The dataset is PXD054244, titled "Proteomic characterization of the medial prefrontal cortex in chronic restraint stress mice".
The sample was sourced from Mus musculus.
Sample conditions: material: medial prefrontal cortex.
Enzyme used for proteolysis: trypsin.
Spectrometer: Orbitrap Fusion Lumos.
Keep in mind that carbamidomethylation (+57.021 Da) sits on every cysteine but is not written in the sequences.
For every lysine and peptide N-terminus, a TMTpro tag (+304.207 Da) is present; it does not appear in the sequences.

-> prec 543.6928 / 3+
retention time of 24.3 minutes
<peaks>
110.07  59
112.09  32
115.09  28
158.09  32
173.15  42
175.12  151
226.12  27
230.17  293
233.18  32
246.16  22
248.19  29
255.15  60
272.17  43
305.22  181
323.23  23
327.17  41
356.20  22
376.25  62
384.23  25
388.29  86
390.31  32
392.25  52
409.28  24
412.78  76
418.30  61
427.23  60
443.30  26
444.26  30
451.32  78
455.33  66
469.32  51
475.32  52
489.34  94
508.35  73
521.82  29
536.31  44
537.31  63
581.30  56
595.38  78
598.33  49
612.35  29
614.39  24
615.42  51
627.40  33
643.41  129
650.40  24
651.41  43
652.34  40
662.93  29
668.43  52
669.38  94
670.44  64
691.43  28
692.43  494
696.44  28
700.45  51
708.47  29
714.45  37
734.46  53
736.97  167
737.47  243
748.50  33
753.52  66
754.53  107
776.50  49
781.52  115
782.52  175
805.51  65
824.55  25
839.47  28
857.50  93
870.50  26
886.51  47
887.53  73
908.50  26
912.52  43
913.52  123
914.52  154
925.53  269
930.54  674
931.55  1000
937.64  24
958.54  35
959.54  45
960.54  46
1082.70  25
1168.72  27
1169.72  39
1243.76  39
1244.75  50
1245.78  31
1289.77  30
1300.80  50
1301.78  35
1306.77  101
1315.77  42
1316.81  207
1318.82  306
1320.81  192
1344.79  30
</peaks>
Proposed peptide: SKLPSGK
How sure: 0.90
Intensity explained: 14% | Cleavages seen: 6 of 6 | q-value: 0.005 | Neutral mass: 1628.057 Da | Order not shown by the fragments: none
Assigned peaks:
ion	m/z
y1	451.32
y2	508.35
y3	595.38
y4	692.43
y5	805.51
b1	392.25
b2	824.55
b2^2	412.78
b3	937.64
b3^2	469.32
intact tag	305.22